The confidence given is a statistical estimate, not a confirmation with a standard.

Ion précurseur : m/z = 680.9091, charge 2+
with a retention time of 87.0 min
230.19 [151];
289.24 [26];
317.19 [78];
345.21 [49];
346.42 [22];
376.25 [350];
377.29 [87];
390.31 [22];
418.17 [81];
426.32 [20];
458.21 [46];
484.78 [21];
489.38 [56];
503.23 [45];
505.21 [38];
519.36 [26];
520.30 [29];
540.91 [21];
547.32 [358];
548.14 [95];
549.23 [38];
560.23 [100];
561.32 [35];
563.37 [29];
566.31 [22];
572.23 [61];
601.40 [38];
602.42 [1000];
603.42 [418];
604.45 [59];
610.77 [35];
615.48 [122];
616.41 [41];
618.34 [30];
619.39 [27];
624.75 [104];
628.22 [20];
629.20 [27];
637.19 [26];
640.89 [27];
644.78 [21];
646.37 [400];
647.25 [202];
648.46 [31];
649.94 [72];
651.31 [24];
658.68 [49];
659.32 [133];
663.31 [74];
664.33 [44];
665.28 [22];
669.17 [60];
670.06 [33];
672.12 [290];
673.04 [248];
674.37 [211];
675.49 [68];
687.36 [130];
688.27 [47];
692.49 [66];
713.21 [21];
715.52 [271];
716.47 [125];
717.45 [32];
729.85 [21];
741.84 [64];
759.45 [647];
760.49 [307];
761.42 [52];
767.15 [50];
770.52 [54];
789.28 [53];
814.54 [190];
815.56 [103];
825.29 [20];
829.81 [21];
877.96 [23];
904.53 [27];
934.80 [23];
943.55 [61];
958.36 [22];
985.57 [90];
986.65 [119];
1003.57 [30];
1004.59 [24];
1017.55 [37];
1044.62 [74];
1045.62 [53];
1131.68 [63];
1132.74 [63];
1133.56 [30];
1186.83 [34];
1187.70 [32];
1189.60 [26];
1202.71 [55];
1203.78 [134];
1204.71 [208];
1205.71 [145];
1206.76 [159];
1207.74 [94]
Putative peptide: (tmt)-STEVLPEK(tmt) (0.99)
PTMs: a TMT 6/10/11-plex tag on the N-terminus and a TMT 6/10/11-plex tag on K8 | Calculated mass: 1359.8015 Da | Intensity explained: 55% | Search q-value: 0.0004 | From protein: Utrophin (UTRN, P46939) | Residues: 1258-1265 | Neutral mass: 1359.804 Da
Interpreted peaks:
289.24: a1
317.19: b1
376.25: y1
377.29: y1 13C
390.31: a2
418.17: b2
519.36: a3
547.32: b3
548.14: b3 13C
602.42: y3
603.42: y3 13C
618.34: a4
646.37: b4
647.25: b4 13C
672.12: prec-H2O++
715.52: y4
716.47: y4 13C
759.45: b5
760.49: b5 13C
814.54: y5
815.56: y5 13C
943.55: y6
985.57: b7
1044.62: y7
1045.62: y7 13C

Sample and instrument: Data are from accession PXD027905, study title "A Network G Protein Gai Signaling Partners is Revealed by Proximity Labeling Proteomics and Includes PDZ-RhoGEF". Sample organism: Homo sapiens. Cleavage enzyme: trypsin. Fragmentation by CID; spectra measured on Orbitrap Fusion. Fragment m/z values are accurate only to about 0.5.